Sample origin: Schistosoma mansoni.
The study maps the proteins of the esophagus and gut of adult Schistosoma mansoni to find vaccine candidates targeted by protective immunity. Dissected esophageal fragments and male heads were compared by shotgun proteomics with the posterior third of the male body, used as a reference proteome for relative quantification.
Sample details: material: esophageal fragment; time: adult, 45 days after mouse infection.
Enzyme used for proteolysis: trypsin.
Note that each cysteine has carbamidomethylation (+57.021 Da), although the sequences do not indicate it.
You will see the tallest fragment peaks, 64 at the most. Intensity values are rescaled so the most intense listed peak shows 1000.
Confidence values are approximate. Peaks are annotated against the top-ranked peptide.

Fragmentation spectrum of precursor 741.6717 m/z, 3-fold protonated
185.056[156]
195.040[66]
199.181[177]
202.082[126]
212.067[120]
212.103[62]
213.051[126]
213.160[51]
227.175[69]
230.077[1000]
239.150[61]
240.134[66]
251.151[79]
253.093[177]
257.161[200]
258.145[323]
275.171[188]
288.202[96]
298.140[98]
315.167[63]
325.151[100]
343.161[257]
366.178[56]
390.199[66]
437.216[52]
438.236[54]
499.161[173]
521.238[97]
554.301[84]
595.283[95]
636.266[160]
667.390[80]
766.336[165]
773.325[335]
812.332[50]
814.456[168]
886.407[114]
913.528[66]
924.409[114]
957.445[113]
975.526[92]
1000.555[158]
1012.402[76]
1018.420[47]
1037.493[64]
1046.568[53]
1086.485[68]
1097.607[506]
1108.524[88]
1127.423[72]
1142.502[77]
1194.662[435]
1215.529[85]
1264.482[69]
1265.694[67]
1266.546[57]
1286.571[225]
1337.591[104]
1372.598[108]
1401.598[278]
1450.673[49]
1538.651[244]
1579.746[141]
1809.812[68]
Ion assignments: 202.082 is a2+ | 212.067 is b2-H2O+ | 213.051 is b2-NH3+ | 230.077 is b2+ | 251.151 is LH internal | 253.093 is HD internal | 257.161 is y2-H2O+ | 258.145 is y2-NH3+ | 275.171 is y2+ | 315.167 is a3+ | 325.151 is b3-H2O+ | 343.161 is b3+ | 366.178 is LHD internal | 390.199 is y3+ | 437.216 is ALHD internal | 499.161 is HDMD internal | 521.238 is y4+ | 636.266 is y5+ | 773.325 is y6+ | 886.407 is y7+ | 957.445 is y8+ | 1086.485 is y9+ | 1215.529 is y10+ | 1266.546 is b12+ | 1286.571 is y11+ | 1337.591 is b13+ | 1401.598 is y12+ | 1450.673 is b14+ | 1538.651 is y13+ | 1809.812 is y16+
Likeliest peptide: DNLASALHDAEEALHDMDQK (very strong, 99%)
Formula: C91H143N27O36S; Error: +1.0 ppm; Cleavages seen: 15 of 19; Precursor neutral mass: 2221.993 Da
Likely also present: LLSEAHFDDNTEVLIAPPSVFLHEIR [z=4] - 227.175 is b2+ | 288.202 is y2+ | 554.301 is y4+ | 667.390 is y5+ | 814.456 is y6+ | 913.528 is y7+ | 1000.555 is y8+ | 1097.607 is y9+ | 1194.662 is y10+ | 1265.694 is y11+ | 1372.598 is b12+